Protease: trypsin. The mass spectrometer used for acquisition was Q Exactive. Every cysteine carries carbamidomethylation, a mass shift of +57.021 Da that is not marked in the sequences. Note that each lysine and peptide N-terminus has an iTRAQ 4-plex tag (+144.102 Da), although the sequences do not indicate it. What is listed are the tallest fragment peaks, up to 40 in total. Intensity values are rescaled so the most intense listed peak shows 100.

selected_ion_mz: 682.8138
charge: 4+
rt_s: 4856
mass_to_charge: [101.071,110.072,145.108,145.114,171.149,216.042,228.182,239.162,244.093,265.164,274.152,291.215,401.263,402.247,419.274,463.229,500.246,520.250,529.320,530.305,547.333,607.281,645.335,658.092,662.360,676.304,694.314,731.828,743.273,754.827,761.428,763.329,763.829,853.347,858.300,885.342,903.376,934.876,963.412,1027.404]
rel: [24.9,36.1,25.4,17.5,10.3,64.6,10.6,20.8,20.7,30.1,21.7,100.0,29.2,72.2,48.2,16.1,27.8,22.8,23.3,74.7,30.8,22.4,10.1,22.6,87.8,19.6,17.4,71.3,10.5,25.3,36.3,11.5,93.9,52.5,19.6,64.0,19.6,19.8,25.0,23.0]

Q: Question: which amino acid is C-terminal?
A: Lysine (K).

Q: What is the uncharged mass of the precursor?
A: It is 2727.226 Da, since (m/z − 1.00728) × 4 gives that value.

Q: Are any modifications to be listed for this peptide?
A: Yes, list oxidation on M8 and phosphorylation on Y15.

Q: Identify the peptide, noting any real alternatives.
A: SSGSGSSM(ox)ADERVDY(ph)VVVDQQK 99%

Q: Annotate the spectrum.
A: imm(Q) at 101.071, whole tag at 145.108, imm(Y(ph)) at 216.042, int DQ at 244.093, y1 at 291.215, y2-H2O at 401.263, y2-NH3 at 402.247, y2 at 419.274, b4 at 463.229, int DERV at 500.246, b5 at 520.250, y3-H2O at 529.320, y3-NH3 at 530.305, y3 at 547.333, b6 at 607.281, y4-NH3 at 645.335, y4 at 662.360, b7-H2O at 676.304, b7 at 694.314, b14-H2O++ at 754.827, y5 at 761.428, b14++ at 763.829, b15++ at 885.342, b16++ at 934.876, b10-CH4SO at 963.412, b10 at 1027.404

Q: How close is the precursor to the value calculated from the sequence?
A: Error -1.5 ppm vs. calculated m/z 682.8148.

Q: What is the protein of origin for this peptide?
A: GRB2-associated-binding protein 1 (Gab1, Q9QYY0), residues 646 to 667.

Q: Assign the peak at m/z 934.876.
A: You are looking at b16++ at m/z 934.876, which corresponds to the first 16 residues (SSGSGSSMADERVDYV), charge 2+.